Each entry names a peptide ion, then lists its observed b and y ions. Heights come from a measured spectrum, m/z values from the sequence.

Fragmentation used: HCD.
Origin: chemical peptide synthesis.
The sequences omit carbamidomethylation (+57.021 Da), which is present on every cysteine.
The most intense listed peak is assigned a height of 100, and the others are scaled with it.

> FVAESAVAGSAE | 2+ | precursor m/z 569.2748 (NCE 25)
148.060|100 y1
219.098|37 y2
247.144|16 b2
306.130|8 y3
318.181|9 b3
363.151|9 y4
434.188|30 y5
533.257|8 y6
605.293|16 b6
704.361|21 b7
775.398|9 b8
832.420|10 b9
990.489|8 b11

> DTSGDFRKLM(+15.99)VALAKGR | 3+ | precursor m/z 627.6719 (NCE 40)
175.119|100 y1
216.140|4 y4 2+
217.082|46 b2
232.140|23 y2
272.682|6 y5 2+
304.114|3 b3
308.200|8 y6 2+
360.235|30 y3
361.135|1 b4
431.272|80 y4
476.162|4 b5
510.759|6 b9 2+
544.357|86 y5
615.394|97 y6
629.892|3 y11 2+
703.427|31 y12 2+
714.462|44 y7
760.940|3 y13 2+
789.451|8 y14 2+
825.438|7 b15 2+
832.967|24 y15 2+
861.497|4 y8
907.427|7 b8

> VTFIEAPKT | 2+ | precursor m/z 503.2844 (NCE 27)
120.066|3 y1
201.123|48 b2
248.160|4 y2
329.692|1 y6 2+
345.213|35 y3
348.192|7 b3
403.226|16 y7 2+
416.250|20 y4
453.750|5 y8 2+
461.276|2 b4
545.293|51 y5
590.318|2 b5
658.377|42 y6
661.356|1 b6
805.445|100 y7
906.493|33 y8

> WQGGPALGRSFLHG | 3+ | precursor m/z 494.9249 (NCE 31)
213.098|100 y2
315.145|16 b2
326.182|9 y3
372.167|2 b3
387.206|6 y7 2+
443.748|7 y8 2+
473.251|1 y4
479.267|7 y9 2+
527.793|30 y10 2+
556.304|20 y11 2+
560.283|2 y5
584.815|99 y12 2+
648.844|19 y13 2+
716.384|2 y6
773.405|31 y7
886.489|15 y8
957.526|28 y9
1054.579|4 y10
1111.601|2 y11

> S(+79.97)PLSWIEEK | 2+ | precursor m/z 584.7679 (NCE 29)
147.113|17 y1
276.155|14 y2
378.142|10 b3
405.198|8 y3
501.269|22 y8 2+
518.282|9 y4
704.361|13 y5
791.393|100 y6
904.477|19 y7
1001.530|5 y8

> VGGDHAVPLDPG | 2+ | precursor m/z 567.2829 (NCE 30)
173.092|100 y2
288.119|13 y3
367.185|2 b8 2+
466.204|4 b5
498.256|5 y5
537.242|21 b6
636.310|62 b7
733.363|1 b8
846.447|8 b9
961.474|34 b10

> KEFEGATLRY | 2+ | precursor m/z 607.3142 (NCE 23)
258.145|11 b2
338.182|4 y2
405.213|11 b3
451.266|4 y3
516.777|23 b9 2+
534.256|16 b4
552.314|10 y4
623.351|8 y5
662.314|4 b6
680.373|53 y6
809.415|29 y7
876.446|4 b8
956.484|100 y8
1085.526|96 y9

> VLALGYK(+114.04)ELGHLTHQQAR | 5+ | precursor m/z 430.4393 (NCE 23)
175.119|1 y1
213.160|14 b2
251.640|2 y4 2+
284.197|4 b3
320.170|1 y5 2+
330.846|2 y8 3+
349.853|2 y9 3+
370.694|1 y6 2+
374.215|2 y3
387.548|3 y10 3+
427.236|4 y7 2+
430.562|5 y11 3+
495.765|3 y8 2+
502.273|3 y4
511.274|13 y12 3+
524.276|8 y9 2+
565.629|18 y13 3+
580.818|5 y10 2+
584.636|100 y14 3+
622.331|46 y15 3+
639.332|2 y5
645.339|7 y11 2+
646.010|17 y16 3+
740.380|1 y6
766.408|6 y12 2+
853.464|1 y7
876.450|4 y14 2+

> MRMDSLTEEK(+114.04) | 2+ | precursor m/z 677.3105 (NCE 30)
261.156|61 y1
390.198|12 y2
419.189|2 b3
519.241|4 y3
534.216|12 b4
620.289|100 y4
621.248|6 b5
733.373|3 y5
734.332|25 b6
835.380|28 b7
964.423|50 b8
1066.472|8 y8
1093.465|63 b9